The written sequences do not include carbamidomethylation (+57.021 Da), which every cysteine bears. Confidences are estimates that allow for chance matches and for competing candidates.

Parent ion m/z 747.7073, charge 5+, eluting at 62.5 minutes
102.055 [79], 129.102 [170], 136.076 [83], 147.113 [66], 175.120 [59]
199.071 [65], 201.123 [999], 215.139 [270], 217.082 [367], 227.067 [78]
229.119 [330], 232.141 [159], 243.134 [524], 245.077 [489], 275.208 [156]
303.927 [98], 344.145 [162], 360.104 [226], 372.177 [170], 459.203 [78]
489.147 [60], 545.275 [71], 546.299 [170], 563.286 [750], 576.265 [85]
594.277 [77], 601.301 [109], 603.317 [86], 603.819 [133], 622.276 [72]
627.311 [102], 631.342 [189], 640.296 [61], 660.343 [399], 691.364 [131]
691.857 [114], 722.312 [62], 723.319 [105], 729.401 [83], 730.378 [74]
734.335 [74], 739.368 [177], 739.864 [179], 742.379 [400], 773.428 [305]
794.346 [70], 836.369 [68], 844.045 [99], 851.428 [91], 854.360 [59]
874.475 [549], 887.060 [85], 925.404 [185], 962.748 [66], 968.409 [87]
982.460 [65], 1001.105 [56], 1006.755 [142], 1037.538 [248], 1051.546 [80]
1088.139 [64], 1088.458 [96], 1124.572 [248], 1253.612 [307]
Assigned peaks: a2 201.123, b2 229.119, internal-DED 360.104, y24 3+ 925.404, y1-H2O 129.102, b3 344.145, y2 275.208, y26 3+ 1006.755, y12 2+ 691.364, y22 3+ 844.045, y25 3+ 968.409, y23 3+ 887.060, imm. E 102.055, y19 3+ 734.335, y14 3+ 545.275, y1 147.113, internal-DEDE 489.147
Plausible peptides:
1. DLDEDEDEDEDDVGEHEDDHPGMEVVLHEDKK (probable, 90%)
Chemical formula: C151H224N40O69S; Calculated monoisotopic mass: 3733.4969 Da; Explained intensity: 27%; Bonds covered: 12 of 31; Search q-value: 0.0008; Protein: 116 kDa U5 small nuclear ribonucleoprotein component (Eftud2, O08810); Organism: Mus musculus; Neutral mass: 3733.500 Da
Looks chimeric with: IEESYTLNSNLGR/2 at m/z 748.37, with y1 175.120, y2 232.141, b2 243.134, b3 372.177, y5 546.299, b5 622.276, y6 660.343, b6 723.319, y7 773.428, y8 874.475, y9 1037.538, y10 1124.572, y11 1253.612

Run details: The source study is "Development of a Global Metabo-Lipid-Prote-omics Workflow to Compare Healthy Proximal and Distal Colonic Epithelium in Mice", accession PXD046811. The sample is from Mus musculus. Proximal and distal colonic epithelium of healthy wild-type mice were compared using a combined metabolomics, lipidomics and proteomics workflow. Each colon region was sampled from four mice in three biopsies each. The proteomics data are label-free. Sample conditions: genotype: wild type; health: healthy. Peptides were generated by digestion with trypsin. Peptides were fragmented with HCD and the spectra were recorded on Q Exactive HF-X.